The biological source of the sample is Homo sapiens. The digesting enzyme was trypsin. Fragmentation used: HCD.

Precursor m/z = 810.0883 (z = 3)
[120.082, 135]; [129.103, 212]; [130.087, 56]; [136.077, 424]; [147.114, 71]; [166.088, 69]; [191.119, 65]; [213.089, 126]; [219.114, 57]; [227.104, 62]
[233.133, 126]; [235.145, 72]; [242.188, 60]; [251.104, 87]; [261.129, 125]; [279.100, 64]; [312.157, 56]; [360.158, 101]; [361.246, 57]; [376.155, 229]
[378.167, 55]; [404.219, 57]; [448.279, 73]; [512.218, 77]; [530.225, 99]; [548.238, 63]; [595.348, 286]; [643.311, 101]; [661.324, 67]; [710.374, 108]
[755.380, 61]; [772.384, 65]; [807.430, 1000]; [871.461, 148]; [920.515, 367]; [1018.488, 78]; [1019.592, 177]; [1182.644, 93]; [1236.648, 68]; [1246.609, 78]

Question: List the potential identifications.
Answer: LKGEENTVM[Oxidation]IDYVLPDFSTIK
Confidence: very high

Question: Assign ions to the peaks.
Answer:
120.082: imm(F)
129.103: y1-H2O
130.087: y1-NH3
136.077: imm(Y)
147.114: y1
213.089: int PD
233.133: int M[Oxidation]I-CO
242.188: b2
251.104: int DY-CO
261.129: int M[Oxidation]I
279.100: int DY
360.158: int PDF
361.246: y3
376.155: int M[Oxidation]ID
378.167: int DYV
404.219: y7++
448.279: y4
548.238: int PDFST
595.348: y5
661.324: int PDFSTI
710.374: y6
772.384: b7
807.430: y7
871.461: b8
920.515: y8
1018.488: b9
1019.592: y9
1182.644: y10
1246.609: b11

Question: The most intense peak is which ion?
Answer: The peak at m/z 807.430 is y7: the last 7 residues (PDFSTIK), charge 1+.